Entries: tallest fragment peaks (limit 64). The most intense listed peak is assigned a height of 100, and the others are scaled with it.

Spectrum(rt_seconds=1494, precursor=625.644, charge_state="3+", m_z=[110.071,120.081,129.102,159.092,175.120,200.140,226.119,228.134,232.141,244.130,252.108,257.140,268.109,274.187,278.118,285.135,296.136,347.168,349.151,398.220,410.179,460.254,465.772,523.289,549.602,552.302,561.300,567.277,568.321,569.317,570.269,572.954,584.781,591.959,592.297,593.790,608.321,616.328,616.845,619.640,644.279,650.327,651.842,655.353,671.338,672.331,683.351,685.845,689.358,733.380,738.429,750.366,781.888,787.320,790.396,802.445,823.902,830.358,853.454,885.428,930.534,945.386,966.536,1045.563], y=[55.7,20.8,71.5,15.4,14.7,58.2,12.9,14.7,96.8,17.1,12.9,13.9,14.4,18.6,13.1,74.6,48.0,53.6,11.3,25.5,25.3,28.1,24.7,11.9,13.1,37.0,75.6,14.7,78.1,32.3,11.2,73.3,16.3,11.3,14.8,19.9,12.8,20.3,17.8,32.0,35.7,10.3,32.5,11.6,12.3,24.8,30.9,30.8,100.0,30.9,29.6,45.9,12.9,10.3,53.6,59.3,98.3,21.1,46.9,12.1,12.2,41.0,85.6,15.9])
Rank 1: TGHNYAWDKLQTIN(+0.98)GR 99%
Modifications: deamidation on N14
Calculated mass: 1873.9071 Da
Cleavages seen: 15 of 15
Source protein: Outer membrane lipoprotein carrier protein LolA (Celly_3035, F0RDB0)
Taxon: Cellulophaga lytica
Neutral mass: 1873.910 Da
Peaks accounted for: {"110.071": "H immonium", "159.092": "W immonium", "175.120": "y1", "232.141": "y2", "244.130": "internal DK", "252.108": "internal HN", "278.118": "b5-18(2+)", "296.136": "b3", "347.168": "y3", "349.151": "internal NYA", "410.179": "b4", "460.254": "y4", "465.772": "y8(2+)", "523.289": "y9(2+)", "561.300": "y5", "572.954": "y14(3+)", "584.781": "b10-18(2+)", "591.959": "y15(3+)", "592.297": "y15(3+)+i", "593.790": "b10(2+)", "616.328": "y10(2+)", "619.640": "parent-18(3+)", "644.279": "b6", "651.842": "y11(2+)", "671.338": "y6-18", "672.331": "y6-17", "689.358": "y6", "733.380": "y12(2+)", "781.888": "y13-17(2+)", "790.396": "y13(2+)", "802.445": "y7", "830.358": "b7", "930.534": "y8", "945.386": "b8", "1045.563": "y9"}

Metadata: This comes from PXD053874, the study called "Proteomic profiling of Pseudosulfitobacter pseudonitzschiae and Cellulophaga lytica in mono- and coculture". Species in the dataset: Cellulophaga lytica and Pseudosulfitobacter pseudonitzschiae. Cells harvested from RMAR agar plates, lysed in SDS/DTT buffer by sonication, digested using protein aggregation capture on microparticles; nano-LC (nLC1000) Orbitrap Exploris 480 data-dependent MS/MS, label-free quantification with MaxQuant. Conditions of this sample: material: cells from agar colonies; medium: RMAR agar (1.2% agar). Protease used: trypsin. Spectra from Orbitrap Exploris 480, fragmentation method HCD.